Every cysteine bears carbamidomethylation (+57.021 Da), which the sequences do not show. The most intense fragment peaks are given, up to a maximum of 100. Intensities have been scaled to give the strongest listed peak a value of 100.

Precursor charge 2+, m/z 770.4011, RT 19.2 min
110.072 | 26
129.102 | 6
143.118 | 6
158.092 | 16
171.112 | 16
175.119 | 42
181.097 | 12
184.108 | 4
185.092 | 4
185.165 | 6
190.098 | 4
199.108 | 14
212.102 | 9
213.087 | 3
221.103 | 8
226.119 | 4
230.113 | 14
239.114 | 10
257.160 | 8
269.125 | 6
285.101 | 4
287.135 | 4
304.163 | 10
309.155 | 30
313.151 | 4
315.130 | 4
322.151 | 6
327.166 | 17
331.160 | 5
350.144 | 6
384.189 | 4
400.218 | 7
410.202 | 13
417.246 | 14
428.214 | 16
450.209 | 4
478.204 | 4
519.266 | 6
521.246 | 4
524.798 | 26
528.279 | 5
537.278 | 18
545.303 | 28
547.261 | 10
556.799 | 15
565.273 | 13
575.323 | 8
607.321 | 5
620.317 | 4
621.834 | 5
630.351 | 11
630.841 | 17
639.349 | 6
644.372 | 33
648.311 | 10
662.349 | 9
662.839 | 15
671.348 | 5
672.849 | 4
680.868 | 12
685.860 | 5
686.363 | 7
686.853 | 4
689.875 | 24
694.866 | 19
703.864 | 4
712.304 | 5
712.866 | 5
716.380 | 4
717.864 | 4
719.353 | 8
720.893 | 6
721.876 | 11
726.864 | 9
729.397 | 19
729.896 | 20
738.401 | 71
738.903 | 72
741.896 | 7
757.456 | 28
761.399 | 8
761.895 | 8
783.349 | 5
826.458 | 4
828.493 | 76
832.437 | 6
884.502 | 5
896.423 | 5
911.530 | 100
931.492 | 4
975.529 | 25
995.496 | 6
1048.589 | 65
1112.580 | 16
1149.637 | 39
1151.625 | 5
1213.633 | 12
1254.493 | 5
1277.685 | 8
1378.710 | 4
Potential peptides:
1) PTQTHM(+15.99)ALVQLER - near certain
Calculated mass: 1538.7875 Da
Matched intensity: 78%
Bonds covered: 12 of 12
Species: Homo sapiens
Measured neutral mass: 1538.788 Da
Residues whose order the peaks leave open: none
Explained peaks: 110.072 = imm H, 158.092 = y1-NH3, 171.112 = a2, 175.119 = y1, 181.097 = b2-H2O, 199.108 = b2, 212.102 = int. TQ-H2O, 221.103 = int. TH-H2O, 230.113 = int. TQ, 239.114 = int. TH, 285.101 = int. HM(+15.99), 287.135 = y2-NH3, 304.163 = y2, 309.155 = b3-H2O, 313.151 = int. TQT-H2O, 327.166 = b3, 331.160 = int. TQT, 400.218 = y3-NH3, 410.202 = b4-H2O, 417.246 = y3, 428.214 = b4, 524.798 = y9-CH4SO++, 528.279 = y4-NH3, 537.278 = a5, 545.303 = y4, 547.261 = b5-H2O, 556.799 = y9++, 565.273 = b5, 575.323 = y10-CH4SO++, 607.321 = y10++, 639.349 = y11-CH4SO++, 644.372 = y5, 648.311 = b6-CH4SO, 662.349 = y11-H2O++, 662.839 = y11-NH3++, 671.348 = y11++, 689.875 = y12-CH4SO++, 712.304 = b6, 712.866 = y12-H2O++, 721.876 = y12++, 738.401 = parent-CH4SO++, 738.903 = parent-CH4SO++ isotope, 757.456 = y6, 761.399 = parent-H2O++, 761.895 = parent-H2O++ isotope, 783.349 = b7, 828.493 = y7, 896.423 = b8, 911.530 = y8-CH4SO, 975.529 = y8, 995.496 = b9, 1048.589 = y9-CH4SO, 1112.580 = y9, 1149.637 = y10-CH4SO, 1213.633 = y10

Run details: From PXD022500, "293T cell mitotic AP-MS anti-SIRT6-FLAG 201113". The sample was taken from Homo sapiens. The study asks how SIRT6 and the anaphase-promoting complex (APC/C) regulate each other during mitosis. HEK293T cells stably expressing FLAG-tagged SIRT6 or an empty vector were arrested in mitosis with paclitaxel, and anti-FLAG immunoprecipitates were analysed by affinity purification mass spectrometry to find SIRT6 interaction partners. Experimental condition: strain: HEK293T; material: cells; treatment: paclitaxel (mitotic arrest); time: mitosis; medium: DMEM with 10% fetal bovine serum; extract: anti-FLAG immunoprecipitation, in-gel digest. enzyme=trypsin. Instrument = Q Exactive HF; fragmentation = HCD.